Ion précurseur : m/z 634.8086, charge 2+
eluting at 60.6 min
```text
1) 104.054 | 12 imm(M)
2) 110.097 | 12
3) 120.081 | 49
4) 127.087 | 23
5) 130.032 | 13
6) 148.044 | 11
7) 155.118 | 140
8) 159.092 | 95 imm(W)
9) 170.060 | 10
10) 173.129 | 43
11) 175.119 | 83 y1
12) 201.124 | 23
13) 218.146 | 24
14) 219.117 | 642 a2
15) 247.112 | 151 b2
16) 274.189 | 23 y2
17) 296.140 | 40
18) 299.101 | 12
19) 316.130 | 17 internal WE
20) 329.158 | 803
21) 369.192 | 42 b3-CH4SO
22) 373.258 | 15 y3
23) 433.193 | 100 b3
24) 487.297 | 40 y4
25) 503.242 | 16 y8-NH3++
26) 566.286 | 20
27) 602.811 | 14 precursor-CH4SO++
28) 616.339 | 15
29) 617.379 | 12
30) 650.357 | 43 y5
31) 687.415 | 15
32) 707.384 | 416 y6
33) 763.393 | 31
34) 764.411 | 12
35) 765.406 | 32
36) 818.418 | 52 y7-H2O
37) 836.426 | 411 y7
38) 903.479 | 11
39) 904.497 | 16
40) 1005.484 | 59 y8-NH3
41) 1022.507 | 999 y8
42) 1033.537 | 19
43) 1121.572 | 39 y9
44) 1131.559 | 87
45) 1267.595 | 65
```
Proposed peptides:
  M(+15.99)VWEGYNVVR	almost certain, 99%
Chemical formula: C57H85N15O16S
Calculated mass: 1267.6019 Da
Precursor error: +0.6 ppm
Intensity explained: 68%
From protein: Nucleoside diphosphate kinase, mitochondrial (NME4, O00746)
Organism: Homo sapiens
Observed mass: 1267.603 Da

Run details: The sample material stems from Homo sapiens. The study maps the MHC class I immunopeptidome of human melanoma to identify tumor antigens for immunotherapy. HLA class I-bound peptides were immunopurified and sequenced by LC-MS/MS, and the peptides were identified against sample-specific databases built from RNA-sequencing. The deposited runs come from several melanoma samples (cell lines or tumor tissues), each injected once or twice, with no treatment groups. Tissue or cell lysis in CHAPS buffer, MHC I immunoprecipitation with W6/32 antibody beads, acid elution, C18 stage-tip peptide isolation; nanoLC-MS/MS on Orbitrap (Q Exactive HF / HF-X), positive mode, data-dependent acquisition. The sample: extract: MHC class I immunoprecipitated peptides. Protease digestion: not performed.